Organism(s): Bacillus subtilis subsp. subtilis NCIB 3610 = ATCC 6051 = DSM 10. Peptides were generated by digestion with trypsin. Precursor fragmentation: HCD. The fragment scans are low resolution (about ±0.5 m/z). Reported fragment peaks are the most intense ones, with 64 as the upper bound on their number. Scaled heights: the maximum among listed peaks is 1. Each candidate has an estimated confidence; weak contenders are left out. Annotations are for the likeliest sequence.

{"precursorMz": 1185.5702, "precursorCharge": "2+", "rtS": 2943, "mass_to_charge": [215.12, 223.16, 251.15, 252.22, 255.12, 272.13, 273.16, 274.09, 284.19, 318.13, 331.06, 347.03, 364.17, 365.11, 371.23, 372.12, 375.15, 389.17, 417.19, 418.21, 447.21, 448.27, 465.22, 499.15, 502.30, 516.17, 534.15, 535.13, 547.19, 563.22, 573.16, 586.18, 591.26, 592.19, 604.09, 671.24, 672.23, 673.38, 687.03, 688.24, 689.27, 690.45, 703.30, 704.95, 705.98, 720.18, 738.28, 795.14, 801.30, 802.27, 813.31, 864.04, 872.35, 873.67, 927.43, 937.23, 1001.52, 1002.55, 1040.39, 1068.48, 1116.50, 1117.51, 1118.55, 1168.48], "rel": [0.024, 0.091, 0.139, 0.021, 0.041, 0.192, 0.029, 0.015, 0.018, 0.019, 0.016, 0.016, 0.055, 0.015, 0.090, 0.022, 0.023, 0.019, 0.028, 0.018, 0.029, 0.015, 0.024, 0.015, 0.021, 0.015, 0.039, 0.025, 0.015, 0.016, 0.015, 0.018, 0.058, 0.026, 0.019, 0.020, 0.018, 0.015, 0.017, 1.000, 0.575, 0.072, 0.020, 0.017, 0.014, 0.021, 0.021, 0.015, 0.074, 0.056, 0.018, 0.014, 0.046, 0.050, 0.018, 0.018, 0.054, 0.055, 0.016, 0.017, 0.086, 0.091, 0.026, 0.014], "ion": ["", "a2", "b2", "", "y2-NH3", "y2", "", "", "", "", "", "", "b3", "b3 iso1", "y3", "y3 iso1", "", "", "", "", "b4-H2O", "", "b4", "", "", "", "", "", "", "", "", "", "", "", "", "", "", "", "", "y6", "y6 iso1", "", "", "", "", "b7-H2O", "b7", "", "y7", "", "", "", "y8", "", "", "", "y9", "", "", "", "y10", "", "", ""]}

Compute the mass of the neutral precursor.
2369.126 Da, found by subtracting 1.00728 from the m/z and multiplying the difference by 2.

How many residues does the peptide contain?
The peptide is 22 residues long.

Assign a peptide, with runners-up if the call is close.
SYLTSGEGC[Carbamidomethyl]LSVDEAIPGYVPR
Chance of being right: 0.99